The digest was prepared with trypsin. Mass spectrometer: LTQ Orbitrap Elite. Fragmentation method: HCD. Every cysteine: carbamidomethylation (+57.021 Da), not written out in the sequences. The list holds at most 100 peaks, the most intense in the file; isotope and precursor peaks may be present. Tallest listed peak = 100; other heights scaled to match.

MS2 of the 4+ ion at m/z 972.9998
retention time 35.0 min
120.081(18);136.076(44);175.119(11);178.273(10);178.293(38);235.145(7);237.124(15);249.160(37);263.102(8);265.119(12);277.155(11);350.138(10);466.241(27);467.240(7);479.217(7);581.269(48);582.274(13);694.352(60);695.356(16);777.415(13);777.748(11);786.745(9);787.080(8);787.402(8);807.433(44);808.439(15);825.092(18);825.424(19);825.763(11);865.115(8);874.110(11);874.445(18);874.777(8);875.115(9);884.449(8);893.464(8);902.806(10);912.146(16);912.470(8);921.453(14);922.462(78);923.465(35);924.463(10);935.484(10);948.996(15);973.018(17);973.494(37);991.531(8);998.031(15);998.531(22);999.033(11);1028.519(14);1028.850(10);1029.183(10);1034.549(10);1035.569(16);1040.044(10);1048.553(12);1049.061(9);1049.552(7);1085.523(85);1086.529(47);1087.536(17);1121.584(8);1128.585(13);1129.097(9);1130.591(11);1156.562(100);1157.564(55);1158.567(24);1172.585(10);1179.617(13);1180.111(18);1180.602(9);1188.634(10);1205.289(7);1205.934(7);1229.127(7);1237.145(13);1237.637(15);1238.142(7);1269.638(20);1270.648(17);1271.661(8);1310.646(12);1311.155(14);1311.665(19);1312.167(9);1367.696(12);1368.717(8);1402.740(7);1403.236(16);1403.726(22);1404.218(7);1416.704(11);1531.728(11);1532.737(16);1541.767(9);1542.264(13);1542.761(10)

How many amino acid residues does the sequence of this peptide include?
Peptide length = 32 residues.

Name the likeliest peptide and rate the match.
LYSEFLGKRPWFAGDKVTYVDFLAYDILDQYR (0.99)

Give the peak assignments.
120.081 → F immonium
136.076 → Y immonium
175.119 → y1
237.124 → int(TY-CO)
249.160 → a2
263.102 → int(DF)
265.119 → int(TY)
277.155 → b2
350.138 → int(AYD)
466.241 → y3
467.240 → y3 isotope
479.217 → int(TYVD)
581.269 → y4
582.274 → y4 isotope
694.352 → y5
695.356 → y5 isotope
786.745 → b20+++
787.080 → b20+++ isotope
807.433 → y6
808.439 → y6 isotope
825.092 → b21+++
825.424 → b21+++ isotope
825.763 → b21+++ 2nd isotope
874.110 → b22+++
874.445 → b22+++ isotope
874.777 → b22+++ 2nd isotope
875.115 → b22+++ 3rd isotope
884.449 → b15++
922.462 → y7
923.465 → y7 isotope
924.463 → y7 2nd isotope
935.484 → b24+++
998.031 → b17++
998.531 → b17++ isotope
999.033 → b17++ 2nd isotope
1040.044 → b18-NH3++
1048.553 → b18++
1049.061 → b18++ isotope
1085.523 → y8
1086.529 → y8 isotope
1087.536 → y8 2nd isotope
1121.584 → b19-NH3++
1156.562 → y9
1157.564 → y9 isotope
1158.567 → y9 2nd isotope
1179.617 → b20++
1180.111 → b20++ isotope
1237.145 → b21++
1237.637 → b21++ isotope
1238.142 → b21++ 2nd isotope
1269.638 → y10
1270.648 → y10 isotope
1271.661 → y10 2nd isotope
1310.646 → b22++
1311.155 → b22++ isotope
1311.665 → b22++ 2nd isotope
1312.167 → b22++ 3rd isotope
1402.740 → b24++
1403.236 → b24++ isotope
1403.726 → b24++ 2nd isotope
1404.218 → b24++ 3rd isotope
1416.704 → y11
1531.728 → y12
1532.737 → y12 isotope
1541.767 → b26++
1542.264 → b26++ isotope
1542.761 → b26++ 2nd isotope

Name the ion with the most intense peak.
The peak at m/z 1156.562 is assigned to y9, which represents the last 9 residues (AYDILDQYR), charge 1+.

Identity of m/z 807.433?
Identity of m/z 807.433: y6 - the last 6 residues (ILDQYR), charge 1+.